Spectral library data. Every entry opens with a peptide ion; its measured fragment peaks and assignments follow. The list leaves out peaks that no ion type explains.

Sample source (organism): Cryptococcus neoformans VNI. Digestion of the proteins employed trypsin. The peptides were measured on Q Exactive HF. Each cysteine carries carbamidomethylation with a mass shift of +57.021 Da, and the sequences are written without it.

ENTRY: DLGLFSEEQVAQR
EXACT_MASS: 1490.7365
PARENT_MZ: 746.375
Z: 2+
1. mz: 72.081 I: 1283 label: imm V
2. mz: 84.045 I: 229 label: imm E-H2O
3. mz: 86.097 I: 4113 label: imm L/I
4. mz: 101.071 I: 324 label: imm Q
5. mz: 102.055 I: 187 label: imm E
6. mz: 120.081 I: 1213 label: imm F
7. mz: 143.118 I: 658 label: internal LG-CO
8. mz: 171.112 I: 877 label: internal LG
9. mz: 175.119 I: 1388 label: y1
10. mz: 201.123 I: 2578 label: a2
11. mz: 229.118 I: 2280 label: b2
12. mz: 233.164 I: 439 label: internal LF-CO
13. mz: 235.108 I: 310 label: internal FS
14. mz: 261.160 I: 248 label: internal LF
15. mz: 286.139 I: 9999 label: b3
16. mz: 303.177 I: 1470 label: y2
17. mz: 318.181 I: 321 label: internal GLF
18. mz: 371.228 I: 2318 label: a4
19. mz: 374.214 I: 2956 label: y3
20. mz: 399.223 I: 3647 label: b4
21. mz: 473.281 I: 1279 label: y4
22. mz: 518.297 I: 850 label: a5
23. mz: 546.292 I: 1323 label: b5
24. mz: 547.262 I: 255 label: y9^2
25. mz: 584.311 I: 226 label: y5-NH3
26. mz: 601.341 I: 886 label: y5
27. mz: 730.381 I: 736 label: y6
28. mz: 859.427 I: 257 label: y7
29. mz: 946.455 I: 428 label: y8
Conf.: 99%